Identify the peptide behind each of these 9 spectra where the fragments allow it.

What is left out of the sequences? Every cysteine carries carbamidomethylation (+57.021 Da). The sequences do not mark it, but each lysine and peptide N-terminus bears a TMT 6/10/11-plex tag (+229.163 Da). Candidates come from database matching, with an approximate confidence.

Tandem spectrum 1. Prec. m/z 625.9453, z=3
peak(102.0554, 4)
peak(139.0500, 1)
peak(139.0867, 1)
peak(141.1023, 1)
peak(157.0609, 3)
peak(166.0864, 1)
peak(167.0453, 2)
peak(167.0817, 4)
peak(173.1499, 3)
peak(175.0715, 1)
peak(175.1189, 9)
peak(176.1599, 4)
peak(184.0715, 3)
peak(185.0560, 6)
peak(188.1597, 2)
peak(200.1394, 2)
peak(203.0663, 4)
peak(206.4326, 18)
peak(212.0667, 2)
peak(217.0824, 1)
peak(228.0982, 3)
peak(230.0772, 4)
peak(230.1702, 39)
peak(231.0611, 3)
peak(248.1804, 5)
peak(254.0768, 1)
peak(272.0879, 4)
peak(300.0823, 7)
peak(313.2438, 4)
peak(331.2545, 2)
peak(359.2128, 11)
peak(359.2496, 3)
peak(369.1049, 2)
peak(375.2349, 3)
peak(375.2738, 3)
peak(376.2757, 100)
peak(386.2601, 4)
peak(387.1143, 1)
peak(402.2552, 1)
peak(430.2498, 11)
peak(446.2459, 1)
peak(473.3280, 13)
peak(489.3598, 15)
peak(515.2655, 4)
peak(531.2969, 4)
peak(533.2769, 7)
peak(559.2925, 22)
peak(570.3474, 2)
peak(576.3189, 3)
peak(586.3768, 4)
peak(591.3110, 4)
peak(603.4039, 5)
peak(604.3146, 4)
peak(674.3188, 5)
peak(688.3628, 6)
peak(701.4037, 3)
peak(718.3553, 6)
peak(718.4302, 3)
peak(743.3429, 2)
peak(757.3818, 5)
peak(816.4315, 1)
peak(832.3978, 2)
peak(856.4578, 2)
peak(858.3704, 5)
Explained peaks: 102.06 imm E | 175.07 internal-DS-CO | 185.06 internal-DS-H2O | 203.07 internal-DS | 230.08 internal-DN | 230.17 intact tag | 231.06 internal-DD | 359.21 b1 | 359.25 y1-NH3 | 376.28 y1 | 402.26 a2 | 430.25 b2 | 489.36 y2 | 531.30 a3 | 559.29 b3 | 586.38 y3-NH3 | 603.40 y3 | 674.32 b4 | 701.40 y4-NH3 | 718.43 y4 | 743.34 b5-H3PO4 | 816.43 y5-NH3 | 858.37 b6-H3PO4
Candidate: EAEDS(+79.97)DSDDNIK (prob. 75%); else EAEDSDS(+79.97)DDNIK (prob. 25%)
The peaks do not settle the modification site.

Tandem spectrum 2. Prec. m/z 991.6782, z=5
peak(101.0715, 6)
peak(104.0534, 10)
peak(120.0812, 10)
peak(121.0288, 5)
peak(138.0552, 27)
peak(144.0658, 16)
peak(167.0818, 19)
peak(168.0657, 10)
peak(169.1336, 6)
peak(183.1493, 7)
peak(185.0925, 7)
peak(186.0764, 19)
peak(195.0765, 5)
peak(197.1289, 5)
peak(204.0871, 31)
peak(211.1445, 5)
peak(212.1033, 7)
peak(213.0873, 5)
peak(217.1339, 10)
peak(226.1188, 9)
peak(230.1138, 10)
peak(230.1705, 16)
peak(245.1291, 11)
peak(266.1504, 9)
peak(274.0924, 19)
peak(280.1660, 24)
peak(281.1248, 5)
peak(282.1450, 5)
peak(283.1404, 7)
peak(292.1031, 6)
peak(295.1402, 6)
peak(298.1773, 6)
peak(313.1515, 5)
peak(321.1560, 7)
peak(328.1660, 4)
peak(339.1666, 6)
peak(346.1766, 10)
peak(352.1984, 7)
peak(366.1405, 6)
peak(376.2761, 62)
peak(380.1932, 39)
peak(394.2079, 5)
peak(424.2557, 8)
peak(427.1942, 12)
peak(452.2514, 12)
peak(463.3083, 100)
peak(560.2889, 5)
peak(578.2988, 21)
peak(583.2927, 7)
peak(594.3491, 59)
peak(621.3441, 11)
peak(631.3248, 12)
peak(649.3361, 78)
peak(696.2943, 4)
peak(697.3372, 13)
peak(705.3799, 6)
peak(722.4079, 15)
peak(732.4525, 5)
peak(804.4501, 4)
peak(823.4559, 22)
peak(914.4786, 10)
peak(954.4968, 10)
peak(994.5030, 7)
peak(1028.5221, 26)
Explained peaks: none made
Candidate: unassigned

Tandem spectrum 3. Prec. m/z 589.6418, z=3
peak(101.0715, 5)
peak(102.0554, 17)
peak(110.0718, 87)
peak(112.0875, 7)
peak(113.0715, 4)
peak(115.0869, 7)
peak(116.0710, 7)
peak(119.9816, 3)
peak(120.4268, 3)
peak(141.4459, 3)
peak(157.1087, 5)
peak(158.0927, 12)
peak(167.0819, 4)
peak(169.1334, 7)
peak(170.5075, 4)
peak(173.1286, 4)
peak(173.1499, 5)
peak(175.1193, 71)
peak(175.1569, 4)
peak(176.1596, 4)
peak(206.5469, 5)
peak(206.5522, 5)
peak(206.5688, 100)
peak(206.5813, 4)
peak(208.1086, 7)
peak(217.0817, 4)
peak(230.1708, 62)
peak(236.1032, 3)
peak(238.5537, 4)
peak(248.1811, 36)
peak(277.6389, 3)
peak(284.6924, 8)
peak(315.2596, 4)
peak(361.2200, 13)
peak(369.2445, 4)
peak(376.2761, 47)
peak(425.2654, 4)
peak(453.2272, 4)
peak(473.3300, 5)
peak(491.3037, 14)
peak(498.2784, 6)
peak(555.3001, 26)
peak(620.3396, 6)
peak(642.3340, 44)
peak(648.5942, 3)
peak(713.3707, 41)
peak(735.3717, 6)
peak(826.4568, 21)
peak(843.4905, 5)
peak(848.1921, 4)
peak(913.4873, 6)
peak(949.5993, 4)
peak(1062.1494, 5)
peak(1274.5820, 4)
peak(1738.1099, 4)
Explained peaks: 110.07 imm H | 112.09 imm R-NH3 | 157.11 y1-H2O | 158.09 y1-NH3 | 175.12 y1 | 230.17 intact tag | 284.69 b3-H3PO4++ | 361.22 y3 | 498.28 y4 | 555.30 y5 | 642.33 y6 | 713.37 y7 | 735.37 b4-H2O | 826.46 y8 | 843.49 b6-H3PO4 | 913.49 y9
Candidate: RLS(+79.97)STSLASGHSVR (prob. 90%); else RLSS(+79.97)TSLASGHSVR (prob. 5%)
The peaks do not settle the modification site.

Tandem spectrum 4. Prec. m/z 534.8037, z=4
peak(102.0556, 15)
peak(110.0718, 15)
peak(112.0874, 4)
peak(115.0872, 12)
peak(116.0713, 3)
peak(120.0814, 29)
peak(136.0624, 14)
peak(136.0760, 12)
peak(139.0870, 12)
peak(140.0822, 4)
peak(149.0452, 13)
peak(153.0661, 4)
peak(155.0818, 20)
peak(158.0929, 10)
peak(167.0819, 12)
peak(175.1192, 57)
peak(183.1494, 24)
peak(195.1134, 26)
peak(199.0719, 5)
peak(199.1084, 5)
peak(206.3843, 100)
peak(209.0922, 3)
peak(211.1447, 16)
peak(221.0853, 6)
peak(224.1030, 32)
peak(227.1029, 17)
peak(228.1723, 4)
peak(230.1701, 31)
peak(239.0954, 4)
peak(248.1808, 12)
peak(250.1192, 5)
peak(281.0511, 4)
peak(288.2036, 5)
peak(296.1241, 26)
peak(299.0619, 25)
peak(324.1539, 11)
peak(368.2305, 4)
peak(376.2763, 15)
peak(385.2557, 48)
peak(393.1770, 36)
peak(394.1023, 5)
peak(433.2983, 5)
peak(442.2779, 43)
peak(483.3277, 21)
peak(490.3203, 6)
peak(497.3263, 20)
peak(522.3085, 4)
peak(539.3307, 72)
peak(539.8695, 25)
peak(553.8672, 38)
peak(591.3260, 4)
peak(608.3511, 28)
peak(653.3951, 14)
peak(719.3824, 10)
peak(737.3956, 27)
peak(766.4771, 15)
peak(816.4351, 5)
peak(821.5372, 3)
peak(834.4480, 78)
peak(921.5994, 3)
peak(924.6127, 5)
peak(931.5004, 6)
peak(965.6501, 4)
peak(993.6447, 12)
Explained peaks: 102.06 imm E | 112.09 imm R-NH3 | 155.08 internal-PG | 158.09 y1-NH3 | 175.12 y1 | 183.15 internal-LP-CO | 195.11 internal-PP | 199.11 internal-PE-CO | 209.09 internal-PE-H2O | 211.14 internal-LP | 227.10 internal-PE | 230.17 intact tag | 288.20 y2 | 324.15 internal-PPE | 368.23 y3-NH3 | 385.26 y3 | 394.10 internal-PES(+79.97) | 442.28 y4 | 497.33 b8++ | 522.31 y5-NH3 | 539.33 y5 | 553.87 b9++ | 608.35 y6-H3PO4 | 653.40 b5-NH3 | 737.40 y7-H3PO4 | 766.48 b6-NH3 | 834.45 y8-H3PO4 | 931.50 y9-H3PO4 | 965.65 a8 | 993.64 b8
Candidate: GGGLRLPLLPPES(+79.97)PGPLR as its M+1 isotope (prob. 99%)

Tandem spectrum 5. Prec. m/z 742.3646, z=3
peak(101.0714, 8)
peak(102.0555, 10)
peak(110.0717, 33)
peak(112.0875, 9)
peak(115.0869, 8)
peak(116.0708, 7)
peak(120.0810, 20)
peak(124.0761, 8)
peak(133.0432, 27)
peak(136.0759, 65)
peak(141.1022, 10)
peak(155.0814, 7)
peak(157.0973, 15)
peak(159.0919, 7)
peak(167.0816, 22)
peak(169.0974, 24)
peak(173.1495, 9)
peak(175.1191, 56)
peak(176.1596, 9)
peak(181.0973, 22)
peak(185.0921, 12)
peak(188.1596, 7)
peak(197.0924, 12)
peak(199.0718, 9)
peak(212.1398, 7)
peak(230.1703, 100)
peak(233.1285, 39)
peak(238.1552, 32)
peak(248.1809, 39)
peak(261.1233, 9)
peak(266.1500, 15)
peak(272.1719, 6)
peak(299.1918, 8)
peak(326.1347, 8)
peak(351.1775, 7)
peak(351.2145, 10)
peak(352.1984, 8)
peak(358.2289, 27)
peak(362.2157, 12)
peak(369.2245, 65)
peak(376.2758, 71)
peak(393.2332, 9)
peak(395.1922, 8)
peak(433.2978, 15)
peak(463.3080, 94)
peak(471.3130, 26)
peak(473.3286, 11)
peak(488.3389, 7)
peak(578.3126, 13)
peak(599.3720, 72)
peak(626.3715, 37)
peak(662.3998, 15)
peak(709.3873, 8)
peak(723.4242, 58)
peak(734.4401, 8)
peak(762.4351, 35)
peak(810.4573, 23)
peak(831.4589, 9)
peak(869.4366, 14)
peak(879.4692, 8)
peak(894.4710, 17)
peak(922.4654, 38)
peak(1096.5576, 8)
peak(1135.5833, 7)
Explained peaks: none made
Candidate: no peptide assigned

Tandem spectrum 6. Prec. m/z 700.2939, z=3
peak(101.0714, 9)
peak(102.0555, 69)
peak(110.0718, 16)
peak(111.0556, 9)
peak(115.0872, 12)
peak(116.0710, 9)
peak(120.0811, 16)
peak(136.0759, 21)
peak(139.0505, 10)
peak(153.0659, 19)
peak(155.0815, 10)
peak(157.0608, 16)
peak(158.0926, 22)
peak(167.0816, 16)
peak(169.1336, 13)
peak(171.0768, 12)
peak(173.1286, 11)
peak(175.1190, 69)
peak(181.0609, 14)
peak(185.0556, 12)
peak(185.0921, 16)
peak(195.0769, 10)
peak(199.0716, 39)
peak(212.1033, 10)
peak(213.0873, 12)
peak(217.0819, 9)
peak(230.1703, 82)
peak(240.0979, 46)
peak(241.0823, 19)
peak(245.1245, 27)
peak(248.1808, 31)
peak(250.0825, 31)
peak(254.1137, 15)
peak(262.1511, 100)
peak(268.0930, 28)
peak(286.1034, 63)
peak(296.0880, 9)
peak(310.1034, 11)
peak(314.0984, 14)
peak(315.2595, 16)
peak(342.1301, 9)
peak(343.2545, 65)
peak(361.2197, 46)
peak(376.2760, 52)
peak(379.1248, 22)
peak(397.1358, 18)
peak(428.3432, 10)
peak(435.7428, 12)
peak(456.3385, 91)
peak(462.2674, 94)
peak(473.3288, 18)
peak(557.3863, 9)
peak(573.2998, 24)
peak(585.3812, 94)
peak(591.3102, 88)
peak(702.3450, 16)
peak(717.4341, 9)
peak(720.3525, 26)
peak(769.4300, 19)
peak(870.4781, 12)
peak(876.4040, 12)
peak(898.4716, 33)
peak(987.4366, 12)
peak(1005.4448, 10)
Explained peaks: 102.06 imm E | 158.09 y1-NH3 | 175.12 y1 | 199.07 internal-SE-H2O | 217.08 internal-SE | 230.17 intact tag | 245.12 y2-NH3 | 262.15 y2 | 315.26 a1 | 343.25 b1 | 361.22 y3 | 428.34 a2 | 456.34 b2 | 462.27 y4 | 557.39 a3 | 573.30 y5-H2O | 585.38 b3 | 591.31 y5 | 702.35 y6-H2O | 720.35 y6 | 769.43 b5-H3PO4 | 876.40 y8-H3PO4 | 898.47 b6-H3PO4 | 1005.44 y9-H3PO4
Candidate: LLEDS(+79.97)EES(+79.97)SEETVSR (prob. 55%); else LLEDS(+79.97)EESS(+79.97)EETVSR (prob. 45%)
The peaks do not settle the modification site.

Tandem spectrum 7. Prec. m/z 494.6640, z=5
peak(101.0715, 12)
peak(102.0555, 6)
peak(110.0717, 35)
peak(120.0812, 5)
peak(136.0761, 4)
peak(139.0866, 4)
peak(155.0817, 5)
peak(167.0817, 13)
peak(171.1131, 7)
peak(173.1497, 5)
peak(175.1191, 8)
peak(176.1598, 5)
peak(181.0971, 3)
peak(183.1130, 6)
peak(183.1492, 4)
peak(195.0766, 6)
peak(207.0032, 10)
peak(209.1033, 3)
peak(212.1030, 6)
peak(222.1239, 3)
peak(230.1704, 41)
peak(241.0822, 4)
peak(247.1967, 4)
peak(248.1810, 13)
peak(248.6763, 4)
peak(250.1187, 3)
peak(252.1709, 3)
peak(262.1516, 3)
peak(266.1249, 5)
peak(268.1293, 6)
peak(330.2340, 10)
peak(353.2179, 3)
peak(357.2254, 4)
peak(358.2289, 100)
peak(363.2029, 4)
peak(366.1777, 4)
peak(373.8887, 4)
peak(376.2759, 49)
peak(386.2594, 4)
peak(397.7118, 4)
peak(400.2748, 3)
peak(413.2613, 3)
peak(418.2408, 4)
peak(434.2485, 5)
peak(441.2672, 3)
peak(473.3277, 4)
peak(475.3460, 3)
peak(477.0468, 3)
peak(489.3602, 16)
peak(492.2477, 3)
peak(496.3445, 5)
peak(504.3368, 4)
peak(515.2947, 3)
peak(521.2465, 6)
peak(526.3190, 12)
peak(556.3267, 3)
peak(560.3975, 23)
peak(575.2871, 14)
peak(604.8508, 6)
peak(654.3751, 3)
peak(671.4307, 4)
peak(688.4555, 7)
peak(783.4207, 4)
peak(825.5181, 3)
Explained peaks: 101.07 imm Q | 102.06 imm E | 110.07 imm H | 155.08 internal-PG | 209.10 internal-AH | 212.10 internal-PGG | 230.17 intact tag | 266.12 internal-HQ | 330.23 a1 | 358.23 b1 | 376.28 y1 | 413.26 y5++ | 489.36 y2 | 521.25 internal-PGGTAH | 526.32 b3 | 556.33 y9++ | 560.40 y3 | 604.85 y10++ | 654.38 b4 | 671.43 y4-NH3 | 688.46 y4 | 783.42 b5 | 825.52 y5
Candidate: QPAQELS(+79.97)PTPGGTAHQALK (prob. 80%); else QPAQELSPT(+79.97)PGGTAHQALK (prob. 15%)
The peaks do not settle the modification site.

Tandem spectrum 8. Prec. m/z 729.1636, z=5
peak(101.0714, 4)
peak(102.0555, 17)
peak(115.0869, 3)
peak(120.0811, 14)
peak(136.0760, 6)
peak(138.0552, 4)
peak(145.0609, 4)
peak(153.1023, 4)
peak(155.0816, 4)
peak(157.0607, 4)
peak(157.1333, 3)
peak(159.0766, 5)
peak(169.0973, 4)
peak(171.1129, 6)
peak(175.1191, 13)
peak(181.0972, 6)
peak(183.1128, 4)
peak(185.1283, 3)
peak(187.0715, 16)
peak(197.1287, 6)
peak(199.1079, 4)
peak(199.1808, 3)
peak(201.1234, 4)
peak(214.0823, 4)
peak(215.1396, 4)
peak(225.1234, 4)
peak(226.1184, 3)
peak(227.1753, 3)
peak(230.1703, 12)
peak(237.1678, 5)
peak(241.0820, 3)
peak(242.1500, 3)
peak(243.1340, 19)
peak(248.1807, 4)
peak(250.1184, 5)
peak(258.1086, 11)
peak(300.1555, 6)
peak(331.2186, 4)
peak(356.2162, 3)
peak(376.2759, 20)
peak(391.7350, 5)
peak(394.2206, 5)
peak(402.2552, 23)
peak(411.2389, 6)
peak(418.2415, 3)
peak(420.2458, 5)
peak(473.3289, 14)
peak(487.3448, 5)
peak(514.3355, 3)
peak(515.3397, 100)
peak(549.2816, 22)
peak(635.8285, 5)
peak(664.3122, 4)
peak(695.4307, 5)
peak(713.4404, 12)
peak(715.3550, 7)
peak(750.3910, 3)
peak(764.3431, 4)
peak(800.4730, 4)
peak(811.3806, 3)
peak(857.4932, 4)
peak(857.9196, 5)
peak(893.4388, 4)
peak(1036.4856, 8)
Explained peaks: none made
Candidate: no peptide assigned

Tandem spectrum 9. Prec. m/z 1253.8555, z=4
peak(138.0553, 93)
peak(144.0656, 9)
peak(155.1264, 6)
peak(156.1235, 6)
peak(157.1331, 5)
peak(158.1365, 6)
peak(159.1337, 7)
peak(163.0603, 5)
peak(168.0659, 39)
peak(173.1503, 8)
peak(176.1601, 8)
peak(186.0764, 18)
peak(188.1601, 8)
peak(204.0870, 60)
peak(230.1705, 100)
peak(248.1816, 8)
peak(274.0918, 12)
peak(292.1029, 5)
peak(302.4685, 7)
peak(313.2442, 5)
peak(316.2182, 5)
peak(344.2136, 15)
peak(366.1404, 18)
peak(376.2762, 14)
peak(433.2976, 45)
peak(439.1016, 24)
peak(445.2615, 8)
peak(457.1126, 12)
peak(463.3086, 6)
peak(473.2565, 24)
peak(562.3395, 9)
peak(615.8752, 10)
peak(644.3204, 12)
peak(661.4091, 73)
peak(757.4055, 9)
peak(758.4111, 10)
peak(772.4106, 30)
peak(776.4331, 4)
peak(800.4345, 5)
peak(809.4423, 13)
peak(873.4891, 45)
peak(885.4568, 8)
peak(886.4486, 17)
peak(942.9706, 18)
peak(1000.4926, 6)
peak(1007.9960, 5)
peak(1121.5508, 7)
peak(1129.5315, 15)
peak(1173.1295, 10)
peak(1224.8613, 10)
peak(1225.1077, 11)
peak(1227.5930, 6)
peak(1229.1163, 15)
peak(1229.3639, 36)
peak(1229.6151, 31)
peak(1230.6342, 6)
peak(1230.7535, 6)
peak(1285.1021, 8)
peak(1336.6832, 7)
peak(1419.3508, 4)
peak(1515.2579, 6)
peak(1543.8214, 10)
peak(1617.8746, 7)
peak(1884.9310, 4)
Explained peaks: 230.17 intact tag | 316.22 a1 | 344.21 b1 | 376.28 y1 | 433.30 y2 | 445.26 a2 | 473.26 b2 | 562.34 y3 | 615.88 y7++ | 644.32 b4 | 661.41 y4 | 757.41 b5 | 758.41 b5 13C | 772.41 b10++ | 776.43 y5 | 800.43 y10-H2O++ | 809.44 y10++ | 873.49 y6 | 885.46 b12++ | 886.45 b6 | 942.97 b13++ | 1000.49 b7 | 1121.55 b16++ | 1129.53 b8 | 1173.13 y15-H3PO4++ | 1227.59 b18++ | 1229.12 precursor-H3PO4++++ | 1229.36 precursor-H3PO4++++ 13C | 1229.62 precursor-H3PO4++++ 13C2 | 1230.63 y16-H3PO4++ | 1230.75 y7 | 1285.10 b19++ | 1336.68 y18-H3PO4++ | 1515.26 y21-H3PO4++ | 1543.82 b10 | 1617.87 y10 | 1884.93 b13
Candidate: NEGNLENEGKPEDEVEPDDEGKS(+79.97)DEEEKPDVEGK as its M+1 isotope (prob. 99%)

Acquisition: The sample comes from Homo sapiens. The data come from Q Exactive.